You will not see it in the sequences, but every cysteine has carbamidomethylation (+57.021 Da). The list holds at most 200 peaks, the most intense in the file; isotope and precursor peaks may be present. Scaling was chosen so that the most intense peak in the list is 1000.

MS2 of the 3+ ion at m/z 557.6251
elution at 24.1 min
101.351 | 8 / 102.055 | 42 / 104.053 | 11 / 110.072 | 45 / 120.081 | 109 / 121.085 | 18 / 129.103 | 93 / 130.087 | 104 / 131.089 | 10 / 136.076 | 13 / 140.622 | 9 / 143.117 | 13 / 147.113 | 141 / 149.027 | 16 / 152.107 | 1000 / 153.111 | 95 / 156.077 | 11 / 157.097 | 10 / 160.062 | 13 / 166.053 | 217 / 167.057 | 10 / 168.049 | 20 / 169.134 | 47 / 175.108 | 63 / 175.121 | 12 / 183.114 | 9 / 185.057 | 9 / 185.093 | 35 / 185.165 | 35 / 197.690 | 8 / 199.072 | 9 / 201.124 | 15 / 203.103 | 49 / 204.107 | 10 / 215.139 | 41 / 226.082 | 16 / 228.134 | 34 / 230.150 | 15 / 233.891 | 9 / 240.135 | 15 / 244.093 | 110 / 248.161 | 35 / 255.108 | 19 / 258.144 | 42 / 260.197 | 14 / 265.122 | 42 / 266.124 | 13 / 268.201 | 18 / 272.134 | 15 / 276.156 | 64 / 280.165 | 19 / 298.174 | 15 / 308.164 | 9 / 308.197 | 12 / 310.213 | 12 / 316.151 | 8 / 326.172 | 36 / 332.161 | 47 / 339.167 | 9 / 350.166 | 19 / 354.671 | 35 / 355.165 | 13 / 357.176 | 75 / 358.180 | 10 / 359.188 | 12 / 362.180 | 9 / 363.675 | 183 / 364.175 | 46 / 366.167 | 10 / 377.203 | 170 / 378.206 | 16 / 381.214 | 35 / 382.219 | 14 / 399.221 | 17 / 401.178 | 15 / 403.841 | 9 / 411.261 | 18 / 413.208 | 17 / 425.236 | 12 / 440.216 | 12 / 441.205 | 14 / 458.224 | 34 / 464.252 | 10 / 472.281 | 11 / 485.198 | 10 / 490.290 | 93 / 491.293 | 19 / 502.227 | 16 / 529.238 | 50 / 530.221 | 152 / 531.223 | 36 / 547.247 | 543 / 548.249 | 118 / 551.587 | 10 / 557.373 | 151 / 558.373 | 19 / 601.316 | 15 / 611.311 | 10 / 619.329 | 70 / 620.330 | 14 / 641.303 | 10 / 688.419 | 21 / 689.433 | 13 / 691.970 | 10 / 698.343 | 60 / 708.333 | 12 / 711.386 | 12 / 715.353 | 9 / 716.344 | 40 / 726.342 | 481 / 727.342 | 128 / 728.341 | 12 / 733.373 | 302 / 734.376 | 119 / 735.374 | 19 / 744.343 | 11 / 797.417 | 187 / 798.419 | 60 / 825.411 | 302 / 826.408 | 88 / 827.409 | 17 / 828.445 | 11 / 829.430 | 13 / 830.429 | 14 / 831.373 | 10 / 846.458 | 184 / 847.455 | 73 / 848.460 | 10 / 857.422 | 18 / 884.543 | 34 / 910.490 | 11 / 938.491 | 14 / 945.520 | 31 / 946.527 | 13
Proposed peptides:
  DREEK(+68.03)VINELTEK	high
PTMs: crotonylation on K5
Calculated mass: 1669.8523 Da
Error: +0.7 ppm
Share of listed intensity explained: 54%
Taxon: Escherichia coli
Stretches of unproven order: D1-R2
Marked peaks:
102.055,E immonium
129.103,y1-18
130.087,y1-17
131.089,y1-17 iso1
147.113,y1
215.139,internal LT
226.082,internal NE-18
228.134,internal IN
244.093,internal NE
255.108,b2-17
258.144,y2-18
272.134,b2
276.156,y2
298.174,internal EK(+68.03)-28
326.172,internal EK(+68.03)
339.167,internal INE-18
354.671,b5-18^2
355.165,b5-17^2
357.176,internal INE
358.180,internal INE iso1
363.675,b5^2
364.175,b5^2 iso1
377.203,y3
378.206,y3 iso1
401.178,b3
413.208,b6^2
458.224,internal NELT
472.281,y4-18
490.290,y4
491.293,y4 iso1
502.227,a4
530.221,b4
531.223,b4 iso1
601.316,y5-18
611.311,internal REEK(+68.03)
619.329,y5
620.330,y5 iso1
698.343,a5
708.333,b5-18
716.344,y6-17
726.342,b5
727.342,b5 iso1
728.341,b5 iso2
733.373,y6
734.376,y6 iso1
735.374,y6 iso2
797.417,a6
798.419,a6 iso1
825.411,b6
826.408,b6 iso1
827.409,b6 iso2
828.445,y7-18
829.430,y7-17
846.458,y7
847.455,y7 iso1
848.460,y7 iso2
938.491,b7
945.520,y8
946.527,y8 iso1

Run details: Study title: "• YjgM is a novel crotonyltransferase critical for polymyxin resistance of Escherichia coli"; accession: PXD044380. The sample was taken from Escherichia coli. Whole-cell protein digested with trypsin; crotonyl-lysine peptides enriched with anti-crotonyl resin; nanoLC on a 15 cm C18 column with a 40 min gradient; NSI Q Exactive Plus MS/MS. Recorded for this sample: material: whole-cell protein; genotype: wild type; extract: crotonyl-lysine peptide enrichment. The proteins underwent trypsin digestion. Precursors were fragmented using HCD.